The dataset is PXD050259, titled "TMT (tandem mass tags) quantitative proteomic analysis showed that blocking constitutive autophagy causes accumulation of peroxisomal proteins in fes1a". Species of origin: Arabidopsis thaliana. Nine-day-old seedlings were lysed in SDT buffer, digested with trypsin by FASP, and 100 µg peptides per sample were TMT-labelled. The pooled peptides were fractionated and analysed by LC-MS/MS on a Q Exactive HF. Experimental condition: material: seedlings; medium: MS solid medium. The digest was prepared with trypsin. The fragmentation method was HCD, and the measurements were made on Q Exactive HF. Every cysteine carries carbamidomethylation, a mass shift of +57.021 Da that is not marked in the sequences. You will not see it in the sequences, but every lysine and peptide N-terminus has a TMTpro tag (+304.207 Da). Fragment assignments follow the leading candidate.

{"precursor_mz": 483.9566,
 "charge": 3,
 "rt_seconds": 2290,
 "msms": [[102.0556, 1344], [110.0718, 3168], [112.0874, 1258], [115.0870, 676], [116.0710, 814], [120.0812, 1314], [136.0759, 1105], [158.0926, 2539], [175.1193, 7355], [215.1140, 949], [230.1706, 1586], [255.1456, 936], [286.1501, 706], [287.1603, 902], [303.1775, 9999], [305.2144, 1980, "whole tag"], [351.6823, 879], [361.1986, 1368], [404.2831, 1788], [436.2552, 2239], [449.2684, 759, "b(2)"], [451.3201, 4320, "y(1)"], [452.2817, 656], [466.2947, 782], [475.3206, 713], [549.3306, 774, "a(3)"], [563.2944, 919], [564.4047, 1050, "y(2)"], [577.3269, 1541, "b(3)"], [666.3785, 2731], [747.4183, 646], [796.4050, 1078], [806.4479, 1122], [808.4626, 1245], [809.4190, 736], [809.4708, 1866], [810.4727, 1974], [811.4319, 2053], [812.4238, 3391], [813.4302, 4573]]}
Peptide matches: {"SGQPPDLK": "fairly confident"}
Elemental formula: C52[13C]14H110N12[15N]4O19 | Backbone bonds with an ion: 4 of 7 | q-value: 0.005 | Observed mass: 1448.848 Da | Residues the ladder does not order: S1-G2, P4-D6